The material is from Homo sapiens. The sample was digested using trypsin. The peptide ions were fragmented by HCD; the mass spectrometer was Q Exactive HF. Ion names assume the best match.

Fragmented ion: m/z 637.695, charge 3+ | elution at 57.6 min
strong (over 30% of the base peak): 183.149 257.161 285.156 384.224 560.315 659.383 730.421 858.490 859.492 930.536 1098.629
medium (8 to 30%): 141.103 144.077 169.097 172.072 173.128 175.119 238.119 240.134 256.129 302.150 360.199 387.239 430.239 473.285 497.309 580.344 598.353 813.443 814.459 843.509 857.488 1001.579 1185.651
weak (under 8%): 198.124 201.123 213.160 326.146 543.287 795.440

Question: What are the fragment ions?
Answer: 175.119 y_1 +R; 360.199 y_3 +GQ; 473.285 y_4 +L; 560.315 y_5 +S; 659.383 y_6 +V; 730.421 y_7 +A; 843.509 y_8 +L; 930.536 y_9 +S; 1001.579 y_10 +A; 1098.629 y_11 +P; 1185.651 y_12 +S; 172.072 b_1 +(cam)-N; 285.156 b_2 +I; 384.224 b_3 +V; 497.309 b_4 +L; 598.353 b_5 +T; 813.443 b_7 +QS; 543.287 y_5-17; 580.344 b_5-18; 795.440 b_7-18; 144.077 a_1; 257.161 a_2; 141.103 int. PA-28; 169.097 int. PA; 173.128 int. SL-28; 201.123 int. SL; 213.160 int. IV; 238.119 int. SPA-18; 256.129 int. SPA

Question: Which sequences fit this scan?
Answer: (cam)-NIVLTQSPASLAVSLGQR
Estimated confidence: 90%

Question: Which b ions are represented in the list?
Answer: b1, b2, b3, b4, b5 and b7.

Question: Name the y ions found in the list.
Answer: y1, y3, y4, y5, y6, y7, y8, y9, y10, y11 and y12.